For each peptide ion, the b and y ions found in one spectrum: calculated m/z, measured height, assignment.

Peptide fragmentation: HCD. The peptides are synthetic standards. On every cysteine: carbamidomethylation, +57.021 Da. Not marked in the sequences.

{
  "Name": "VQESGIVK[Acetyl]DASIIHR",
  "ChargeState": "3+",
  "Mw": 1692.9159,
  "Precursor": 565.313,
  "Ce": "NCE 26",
  "mz": [1080.616, 981.548, 811.442, 797.931, 733.902, 713.383, 696.415, 669.380, 625.864, 625.378, 614.314, 597.354, 540.812, 538.346, 491.277, 442.248, 425.262, 357.177, 313.193, 312.178, 228.134, 175.119],
  "intensity": [11, 16, 24, 15, 100, 6, 11, 33, 12, 12, 4, 3, 19, 4, 12, 1, 12, 6, 1, 8, 31, 5],
  "assignment": ["y9", "y8", "y7", "y14++", "y13++", "b7", "y6", "y12++", "y11++", "y5", "b6", "y10++", "y9++", "y4", "y8++", "b8++", "y3", "b3", "y5++", "y2", "b2", "y1"]
}

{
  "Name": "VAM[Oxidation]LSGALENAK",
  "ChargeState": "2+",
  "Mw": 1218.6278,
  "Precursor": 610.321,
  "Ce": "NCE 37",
  "mz": [1120.567, 1049.530, 902.494, 789.410, 702.378, 645.357, 574.320, 518.264, 461.235, 431.232, 332.193, 318.148, 218.150, 171.113, 147.113],
  "intensity": [2, 5, 47, 100, 58, 14, 34, 1, 47, 3, 80, 74, 30, 74, 26],
  "assignment": ["y11", "y10", "y9", "y8", "y7", "y6", "y5", "b5", "y4", "b4", "y3", "b3", "y2", "b2", "y1"]
}

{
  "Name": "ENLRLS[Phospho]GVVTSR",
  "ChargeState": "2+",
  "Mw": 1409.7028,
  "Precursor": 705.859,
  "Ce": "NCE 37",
  "mz": [949.450, 785.355, 626.362, 618.357, 561.336, 513.278, 462.267, 363.199, 262.151, 244.093, 175.119],
  "intensity": [7, 7, 16, 74, 8, 46, 27, 27, 25, 39, 100],
  "assignment": ["b8", "y7", "b5", "y6", "y5", "b4", "y4", "y3", "y2", "b2", "y1"]
}

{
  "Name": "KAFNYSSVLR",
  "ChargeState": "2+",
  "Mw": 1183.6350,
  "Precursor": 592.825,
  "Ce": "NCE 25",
  "mz": [1056.547, 1010.531, 985.510, 897.446, 838.442, 724.399, 624.314, 561.336, 493.259, 474.303, 461.251, 387.271, 347.208, 288.203, 200.139, 175.119],
  "intensity": [95, 8, 100, 6, 45, 45, 13, 63, 4, 15, 5, 4, 18, 8, 38, 24],
  "assignment": ["y9", "b9", "y8", "b8", "y7", "y6", "b5", "y5", "y8++", "y4", "b4", "y3", "b3", "y2", "b2", "y1"]
}

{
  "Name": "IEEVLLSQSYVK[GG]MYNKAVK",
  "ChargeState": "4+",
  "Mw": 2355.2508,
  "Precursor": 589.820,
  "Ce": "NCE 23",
  "mz": [943.514, 886.972, 830.430, 786.914, 748.396, 722.884, 697.413, 679.368, 662.368, 597.837, 591.650, 584.329, 553.956, 548.303, 482.259, 471.245, 453.248, 372.177, 243.134, 147.113],
  "intensity": [13, 32, 100, 42, 39, 89, 21, 31, 6, 13, 8, 73, 18, 11, 7, 27, 6, 10, 19, 8],
  "assignment": ["y15++", "y14++", "y13++", "y12++", "y18+++", "y11++", "b6", "y10++", "y16+++", "y9++", "y14+++", "b5", "y13+++", "y8++", "y11+++", "b4", "y10+++", "b3", "b2", "y1"]
}

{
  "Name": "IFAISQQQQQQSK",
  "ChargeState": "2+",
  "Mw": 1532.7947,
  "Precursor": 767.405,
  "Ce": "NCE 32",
  "mz": [1420.718, 1273.650, 1202.612, 1089.528, 1044.547, 1002.496, 916.489, 874.438, 788.430, 746.379, 637.328, 618.321, 601.810, 545.268, 532.313, 501.752, 490.262, 445.281, 362.203, 332.197, 261.160, 234.145, 147.113],
  "intensity": [2, 29, 18, 88, 1, 14, 1, 20, 3, 19, 1, 20, 2, 3, 2, 2, 14, 5, 11, 100, 96, 18, 5],
  "assignment": ["y12", "y11", "y10", "y9", "b9", "y8", "b8", "y7", "b7", "y6", "y11++", "y5", "y10++", "y9++", "b5", "y8++", "y4", "b4", "y3", "b3", "b2", "y2", "y1"]
}